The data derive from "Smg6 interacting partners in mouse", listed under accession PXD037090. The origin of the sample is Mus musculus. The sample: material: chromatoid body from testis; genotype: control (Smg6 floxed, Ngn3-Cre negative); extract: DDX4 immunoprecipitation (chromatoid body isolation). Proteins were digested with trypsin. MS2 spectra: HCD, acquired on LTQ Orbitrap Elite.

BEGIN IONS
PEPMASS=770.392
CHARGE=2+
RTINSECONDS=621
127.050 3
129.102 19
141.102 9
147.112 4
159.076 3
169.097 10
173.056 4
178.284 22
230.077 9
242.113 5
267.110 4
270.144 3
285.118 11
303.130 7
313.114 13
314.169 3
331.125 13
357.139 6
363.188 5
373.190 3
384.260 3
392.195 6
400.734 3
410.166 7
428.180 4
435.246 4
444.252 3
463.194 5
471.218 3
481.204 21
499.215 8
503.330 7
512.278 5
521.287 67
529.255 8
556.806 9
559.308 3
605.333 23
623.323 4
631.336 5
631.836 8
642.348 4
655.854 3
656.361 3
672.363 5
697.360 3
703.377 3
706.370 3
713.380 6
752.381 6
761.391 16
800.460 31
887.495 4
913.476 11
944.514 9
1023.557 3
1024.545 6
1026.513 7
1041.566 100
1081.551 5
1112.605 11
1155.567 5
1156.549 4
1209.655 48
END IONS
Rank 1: N(deam)GGTPAPGSPAESLRK (98%)
Chemical formula: C64H106N20O24
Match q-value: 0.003
Observed mass: 1538.769 Da
Order taken from the database: N1-G2, P10-E12, S13-R15
Fragment matches:
y1-H2O 129.10
internal PA-CO 141.10
y1 147.11
internal GT 159.08
internal PA 169.10
b2 173.06
b3 230.08
internal PGS 242.11
internal TPA 270.14
a4 303.13
b4-H2O 313.11
b4 331.13
b5-H2O 410.17
b5 428.18
y8-H2O^2 435.25
y8^2 444.25
a6 471.22
b6-H2O 481.20
b6 499.22
y4 503.33
y10-H2O^2 512.28
y10^2 521.29
y11^2 556.81
y12^2 605.33
y13^2 655.85
y13^2 13C 656.36
p-H2O^2 761.39
y7 800.46
y8 887.50
y9 944.51
y10-H2O 1023.56
y10-NH3 1024.55
y10 1041.57
y11 1112.61
y12 1209.66